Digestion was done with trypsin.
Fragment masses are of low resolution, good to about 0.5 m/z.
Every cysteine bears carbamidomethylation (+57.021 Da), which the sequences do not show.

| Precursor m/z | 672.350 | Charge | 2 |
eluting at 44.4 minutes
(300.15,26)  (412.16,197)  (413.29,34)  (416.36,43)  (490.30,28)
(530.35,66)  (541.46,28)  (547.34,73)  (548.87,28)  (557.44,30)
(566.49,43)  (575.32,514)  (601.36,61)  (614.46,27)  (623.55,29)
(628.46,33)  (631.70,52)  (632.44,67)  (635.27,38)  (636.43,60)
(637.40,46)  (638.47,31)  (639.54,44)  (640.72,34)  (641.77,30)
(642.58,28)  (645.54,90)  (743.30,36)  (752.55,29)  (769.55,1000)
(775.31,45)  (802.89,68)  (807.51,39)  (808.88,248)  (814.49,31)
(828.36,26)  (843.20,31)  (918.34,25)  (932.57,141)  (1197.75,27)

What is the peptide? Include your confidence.
[Gln->pyro-Glu]-QTAQYPAANGLVK - 99%

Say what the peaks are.
412.16 is b4; 413.29 is b4 isotope; 416.36 is y4; 530.35 is y5; 547.34 is a5; 566.49 is y11^2+; 575.32 is b5; 601.36 is y6; 743.30 is b7; 752.55 is y8-NH3; 769.55 is y8; 814.49 is b8; 932.57 is y9; 1197.75 is b12

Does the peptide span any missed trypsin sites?
There are none.

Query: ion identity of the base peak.
The peak at m/z 769.55 is the ion y8, which here means the last 8 residues (PAANGLVK), charge 1+.